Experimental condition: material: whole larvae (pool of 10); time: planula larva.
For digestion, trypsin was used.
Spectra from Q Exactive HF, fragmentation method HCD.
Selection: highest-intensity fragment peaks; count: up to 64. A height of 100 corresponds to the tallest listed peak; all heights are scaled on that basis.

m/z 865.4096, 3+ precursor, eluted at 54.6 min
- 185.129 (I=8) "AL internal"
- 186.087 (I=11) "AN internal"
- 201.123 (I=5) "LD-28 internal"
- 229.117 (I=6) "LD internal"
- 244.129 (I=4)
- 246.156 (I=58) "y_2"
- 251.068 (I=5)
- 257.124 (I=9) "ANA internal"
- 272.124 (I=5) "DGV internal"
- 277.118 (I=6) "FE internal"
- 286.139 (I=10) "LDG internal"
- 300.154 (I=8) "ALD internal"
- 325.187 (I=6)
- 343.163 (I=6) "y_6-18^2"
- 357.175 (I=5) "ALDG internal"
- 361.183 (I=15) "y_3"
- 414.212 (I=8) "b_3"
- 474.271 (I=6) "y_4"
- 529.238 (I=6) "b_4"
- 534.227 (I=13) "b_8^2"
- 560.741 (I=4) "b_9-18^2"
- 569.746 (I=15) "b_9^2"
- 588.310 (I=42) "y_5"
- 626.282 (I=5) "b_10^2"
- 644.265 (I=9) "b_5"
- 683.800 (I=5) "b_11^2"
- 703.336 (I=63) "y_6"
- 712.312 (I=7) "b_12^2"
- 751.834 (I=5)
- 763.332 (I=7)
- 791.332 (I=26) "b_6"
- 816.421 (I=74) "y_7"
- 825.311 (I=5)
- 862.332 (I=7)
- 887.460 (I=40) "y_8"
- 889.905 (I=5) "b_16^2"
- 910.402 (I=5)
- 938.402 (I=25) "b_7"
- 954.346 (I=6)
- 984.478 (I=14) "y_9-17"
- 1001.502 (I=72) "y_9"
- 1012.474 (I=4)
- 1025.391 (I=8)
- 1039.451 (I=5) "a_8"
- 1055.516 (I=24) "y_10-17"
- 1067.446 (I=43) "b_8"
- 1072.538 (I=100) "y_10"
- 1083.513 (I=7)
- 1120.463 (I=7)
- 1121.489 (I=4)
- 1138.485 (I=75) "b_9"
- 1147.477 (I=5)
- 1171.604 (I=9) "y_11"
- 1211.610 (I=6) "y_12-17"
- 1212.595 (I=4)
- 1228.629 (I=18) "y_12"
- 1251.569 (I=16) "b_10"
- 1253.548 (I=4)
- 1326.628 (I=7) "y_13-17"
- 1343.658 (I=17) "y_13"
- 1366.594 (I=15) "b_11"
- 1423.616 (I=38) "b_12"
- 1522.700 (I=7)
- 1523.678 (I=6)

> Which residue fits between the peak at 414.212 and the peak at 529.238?
Difference 115.026, in line with aspartate (D) (residue mass 115.027).

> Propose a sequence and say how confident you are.
IYHDDFFEALDGVANALDNIDAR, probability 0.99

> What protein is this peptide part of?
E1 ubiquitin-activating enzyme (pdam_00019099, A0A3M6UQS3, Pocillopora damicornis), residues 485 to 507.

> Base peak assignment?
The peak at m/z 1072.538 comes from y_10, that is, the last 10 residues (ANALDNIDAR), charge 1+.